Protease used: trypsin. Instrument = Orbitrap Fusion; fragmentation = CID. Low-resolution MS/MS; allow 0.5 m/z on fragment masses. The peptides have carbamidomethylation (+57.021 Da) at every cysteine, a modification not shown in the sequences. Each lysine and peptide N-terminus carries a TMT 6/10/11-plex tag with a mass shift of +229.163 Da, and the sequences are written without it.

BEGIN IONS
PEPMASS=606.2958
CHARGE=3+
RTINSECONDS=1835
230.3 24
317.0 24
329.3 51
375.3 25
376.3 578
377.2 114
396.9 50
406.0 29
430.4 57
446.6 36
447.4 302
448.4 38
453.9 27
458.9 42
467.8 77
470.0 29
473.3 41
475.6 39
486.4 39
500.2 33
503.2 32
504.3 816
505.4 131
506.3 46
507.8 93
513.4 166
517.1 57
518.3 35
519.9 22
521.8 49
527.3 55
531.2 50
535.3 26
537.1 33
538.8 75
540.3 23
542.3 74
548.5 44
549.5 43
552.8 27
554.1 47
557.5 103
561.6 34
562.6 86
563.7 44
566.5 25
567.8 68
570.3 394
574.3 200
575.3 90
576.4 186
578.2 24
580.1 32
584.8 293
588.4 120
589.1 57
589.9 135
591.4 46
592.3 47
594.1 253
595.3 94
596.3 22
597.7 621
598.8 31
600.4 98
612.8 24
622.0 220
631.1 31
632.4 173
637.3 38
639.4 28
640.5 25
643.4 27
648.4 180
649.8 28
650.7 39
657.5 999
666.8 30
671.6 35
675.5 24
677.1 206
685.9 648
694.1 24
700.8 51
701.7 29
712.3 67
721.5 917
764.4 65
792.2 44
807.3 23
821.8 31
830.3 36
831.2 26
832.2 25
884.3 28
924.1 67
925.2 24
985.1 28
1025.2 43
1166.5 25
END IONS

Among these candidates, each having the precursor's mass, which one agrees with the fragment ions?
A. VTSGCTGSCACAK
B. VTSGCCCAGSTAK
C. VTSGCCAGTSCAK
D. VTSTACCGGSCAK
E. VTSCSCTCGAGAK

Candidate E. Matched b and y ions by option: 11 for A, 11 for B, 10 for C, 8 for D and 19 for E.

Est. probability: 0.99
Explained peaks: b10 2+ 657.5 | b12 2+ 721.5 | y3 504.3 | b11 2+ 685.9 | y1 376.3 | y2 or y7 2+ 447.4 | b9 2+ 622.0 | b11-H2O 2+ 677.1 | b10-H2O 2+ 648.4 | y5 632.4 | b7 2+ 513.4 | y3 M+1 505.4 | y1 M+1 377.2 | precursor-H2O 3+ 600.4 | y4 575.3 | b5 764.4 | y8 2+ 527.3 | b1 329.3 | y3-H2O 486.4